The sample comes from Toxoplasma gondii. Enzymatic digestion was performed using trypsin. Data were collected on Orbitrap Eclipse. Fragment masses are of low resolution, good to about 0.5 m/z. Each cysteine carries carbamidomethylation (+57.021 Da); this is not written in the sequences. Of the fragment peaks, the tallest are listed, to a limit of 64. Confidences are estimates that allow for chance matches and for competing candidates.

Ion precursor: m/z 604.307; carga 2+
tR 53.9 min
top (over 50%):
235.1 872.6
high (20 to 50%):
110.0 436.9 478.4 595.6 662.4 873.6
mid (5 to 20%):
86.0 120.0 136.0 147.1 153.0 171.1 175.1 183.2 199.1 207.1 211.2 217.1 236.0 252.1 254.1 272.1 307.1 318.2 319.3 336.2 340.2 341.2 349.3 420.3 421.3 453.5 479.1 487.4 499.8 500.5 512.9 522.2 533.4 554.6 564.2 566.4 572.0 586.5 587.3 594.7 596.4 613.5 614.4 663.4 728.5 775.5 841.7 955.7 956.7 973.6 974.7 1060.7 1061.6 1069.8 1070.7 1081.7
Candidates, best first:
- M(ox)STPIEILCK | near certain, 99%
Modifications: oxidation on M1 | Molecular formula: C51H90N12O17S2 | Calculated monoisotopic mass: 1206.5988 Da | Intensity explained: 55% | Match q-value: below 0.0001 | Protein match: Casein kinase I (Q6QNM1) | Residues: 233-242 | Organism: Toxoplasma gondii
Assignments: 86.0 is immonium L/I; 120.0 is a(1); 147.1 is y(1); 207.1 is a(2); 217.1 is b(2)-H2O; 235.1 is b(2); 307.1 is y(2); 318.2 is b(3)-H2O; 336.2 is b(3); 420.3 is y(3); 436.9 is y(7)++; 487.4 is y(8)++; 533.4 is y(4); 595.6 is precursor-H2O++; 662.4 is y(5); 663.4 is y(5) isotope; 775.5 is y(6); 872.6 is y(7); 873.6 is y(7) isotope; 973.6 is y(8); 974.7 is y(8) isotope; 1060.7 is y(9); 1061.6 is b(9)